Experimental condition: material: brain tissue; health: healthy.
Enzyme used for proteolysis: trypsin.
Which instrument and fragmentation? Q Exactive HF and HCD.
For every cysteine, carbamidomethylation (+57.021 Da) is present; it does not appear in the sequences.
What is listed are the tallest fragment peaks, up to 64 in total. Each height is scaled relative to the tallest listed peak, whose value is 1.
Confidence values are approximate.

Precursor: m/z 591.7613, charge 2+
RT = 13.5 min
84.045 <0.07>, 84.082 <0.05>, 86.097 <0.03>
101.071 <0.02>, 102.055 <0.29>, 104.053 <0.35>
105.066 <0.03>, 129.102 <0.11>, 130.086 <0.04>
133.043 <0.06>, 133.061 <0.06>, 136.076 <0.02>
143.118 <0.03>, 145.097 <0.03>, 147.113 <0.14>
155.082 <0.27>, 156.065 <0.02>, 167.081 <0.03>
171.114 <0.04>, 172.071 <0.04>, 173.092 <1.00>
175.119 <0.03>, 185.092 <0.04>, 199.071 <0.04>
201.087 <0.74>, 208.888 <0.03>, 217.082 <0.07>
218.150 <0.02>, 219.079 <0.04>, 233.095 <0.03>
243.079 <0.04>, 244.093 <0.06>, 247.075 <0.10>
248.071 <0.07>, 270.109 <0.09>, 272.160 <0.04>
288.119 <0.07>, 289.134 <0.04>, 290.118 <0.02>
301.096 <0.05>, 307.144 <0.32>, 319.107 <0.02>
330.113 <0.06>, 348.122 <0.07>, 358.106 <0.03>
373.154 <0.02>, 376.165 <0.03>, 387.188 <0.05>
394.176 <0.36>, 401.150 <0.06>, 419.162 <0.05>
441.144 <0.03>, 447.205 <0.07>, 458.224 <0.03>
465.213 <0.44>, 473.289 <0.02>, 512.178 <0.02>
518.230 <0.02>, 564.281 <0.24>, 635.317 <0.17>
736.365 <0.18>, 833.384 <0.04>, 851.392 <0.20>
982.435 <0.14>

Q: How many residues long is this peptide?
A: 11 residues long.

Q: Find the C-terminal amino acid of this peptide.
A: Lysine, K.

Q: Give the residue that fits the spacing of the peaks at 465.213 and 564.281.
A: The gap equals 99.068 and corresponds to valine (V), which has a residue mass of 99.068.

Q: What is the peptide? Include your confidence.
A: AEMDTAVASCK [confident, 99%]

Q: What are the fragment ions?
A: 147.113 [y1], 307.144 [y2], 394.176 [y3], 465.213 [y4], 564.281 [y5], 635.317 [y6], 736.365 [y7], 851.392 [y8], 982.435 [y9], 201.087 [b2], 129.102 [y1-H2O], 130.086 [y1-NH3], 289.134 [y2-H2O], 290.118 [y2-NH3], 376.165 [y3-H2O], 447.205 [y4-H2O], 833.384 [y8-H2O], 173.092 [a2], 143.118 [internal AV-CO], 171.114 [internal AV], 199.071 [internal DT-H2O], 217.082 [internal DT], 219.079 [internal MD-CO], 247.075 [internal MD], 248.071 [internal SC], 270.109 [internal DTA-H2O], 272.160 [internal TAV], 288.119 [internal DTA], 301.096 [internal ASC-H2O], 319.107 [internal ASC], 330.113 [internal MDT-H2O], 348.122 [internal MDT], 387.188 [internal DTAV], 419.162 [internal MDTA], 84.045 [immonium E-H2O], 84.082 [immonium K-NH3], 102.055 [immonium E], 104.053 [immonium M], 133.043 [immonium C(cam)]

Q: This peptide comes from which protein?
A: methylmalonate-semialdehyde dehydrogenase (CoA acylating) (ALDH6A1, A0ABI8AAA9), residues 112 to 122.

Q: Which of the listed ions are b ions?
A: b2.

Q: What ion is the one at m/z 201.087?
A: The signal at m/z 201.087 corresponds to b2, namely the first 2 residues (AE), charge 1+.

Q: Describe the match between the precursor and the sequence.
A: From the calculated m/z, 591.7601, an error of +2.0 ppm follows.